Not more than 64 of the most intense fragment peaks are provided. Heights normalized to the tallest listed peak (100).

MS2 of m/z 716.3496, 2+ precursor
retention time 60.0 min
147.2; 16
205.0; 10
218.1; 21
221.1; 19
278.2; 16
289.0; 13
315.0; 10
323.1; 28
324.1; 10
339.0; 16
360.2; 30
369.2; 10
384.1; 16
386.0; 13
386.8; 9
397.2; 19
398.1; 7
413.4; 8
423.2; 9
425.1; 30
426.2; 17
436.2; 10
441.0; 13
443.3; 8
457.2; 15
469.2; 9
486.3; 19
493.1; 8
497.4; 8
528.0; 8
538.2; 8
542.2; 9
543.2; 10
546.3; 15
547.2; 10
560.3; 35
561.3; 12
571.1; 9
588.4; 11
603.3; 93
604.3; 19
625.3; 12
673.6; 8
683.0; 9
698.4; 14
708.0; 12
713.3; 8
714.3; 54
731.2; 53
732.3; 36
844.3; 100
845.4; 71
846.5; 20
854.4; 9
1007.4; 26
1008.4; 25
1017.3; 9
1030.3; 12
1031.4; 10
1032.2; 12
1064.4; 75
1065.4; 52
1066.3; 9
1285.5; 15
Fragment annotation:
147.2 → y1
218.1 → y2
289.0 → y3
360.2 → y4
546.3 → y6
603.3 → y7
731.2 → y8
844.3 → y9
1007.4 → y10
1064.4 → y11
205.0 → b2
425.1 → b4
1285.5 → b13
457.2 → y5-H2O
713.3 → y8-H2O
397.2 → a4
560.3 → a5
604.3 → y7 M+1
1065.4 → y11 M+1
Putative peptide: FGYGYIQGADAAAK
How sure: confident, 99%
Modifications: none
Theoretical neutral mass: 1430.6830 Da
Matched intensity: 49%
Species: Filifactor alocis
Stretches of unproven order: F1-G2, A9-D10

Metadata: Origin (species): Filifactor alocis. Recorded for this sample: material: cells; medium: fastidious anaerobe agar; time: 3 days; extract: tryptic digest (PreOmics iST). Digestion protease: trypsin. MS2 spectra: HCD, acquired on Orbitrap Fusion. Fragment masses are of low resolution, good to about 0.5 m/z.